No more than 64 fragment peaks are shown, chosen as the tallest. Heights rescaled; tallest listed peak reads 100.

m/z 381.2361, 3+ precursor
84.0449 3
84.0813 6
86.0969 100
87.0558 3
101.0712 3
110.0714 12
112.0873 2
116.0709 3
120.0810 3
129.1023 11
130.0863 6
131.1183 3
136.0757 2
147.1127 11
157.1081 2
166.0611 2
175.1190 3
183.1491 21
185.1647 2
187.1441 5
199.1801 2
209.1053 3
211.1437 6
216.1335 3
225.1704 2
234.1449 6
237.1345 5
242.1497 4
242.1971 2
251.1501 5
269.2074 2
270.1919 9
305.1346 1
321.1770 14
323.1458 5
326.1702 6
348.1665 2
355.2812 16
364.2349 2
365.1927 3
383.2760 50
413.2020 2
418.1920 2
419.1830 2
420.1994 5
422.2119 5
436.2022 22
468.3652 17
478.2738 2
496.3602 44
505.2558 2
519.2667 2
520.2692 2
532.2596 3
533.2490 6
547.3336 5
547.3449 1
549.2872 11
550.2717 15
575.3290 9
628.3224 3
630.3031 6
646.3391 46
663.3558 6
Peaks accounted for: 84.0813 [immonium K-NH3], 86.0969 [immonium L/I], 112.0873 [immonium R-NH3], 129.1023 [y1-H2O], 130.0863 [y1-NH3], 147.1127 [y1], 183.1491 [LP-CO internal], 211.1437 [LP internal], 216.1335 [y2-H2O], 234.1449 [y2], 242.1971 [a2], 270.1919 [b2], 321.1770 [y3], 326.1702 [PID internal], 355.2812 [a3], 383.2760 [b3], 413.2020 [PIDS internal], 418.1920 [y4-H2O], 436.2022 [y4], 468.3652 [a4], 496.3602 [b4], 532.2596 [y5-NH3], 549.2872 [y5], 646.3391 [y6]
Assignment: RILLPIDSSK, probability 0.99
Calculated monoisotopic mass: 1140.6867 Da; Share of listed intensity explained: 74%; Cleavages seen: 8 of 9; From protein: UspA domain-containing protein (NEMVEDRAFT_v1g236573, A7RRQ2); Protein positions: 11-20; Species: Nematostella vectensis; Observed mass: 1140.686 Da; Stretches of unproven order: R1-I2

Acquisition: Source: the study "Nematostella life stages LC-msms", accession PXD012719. The material is from Nematostella vectensis. The peptides result from digestion with trypsin. MS/MS acquired on Q Exactive. Fragment m/z values are singly charged equivalents where a charge could be assigned, and as recorded otherwise.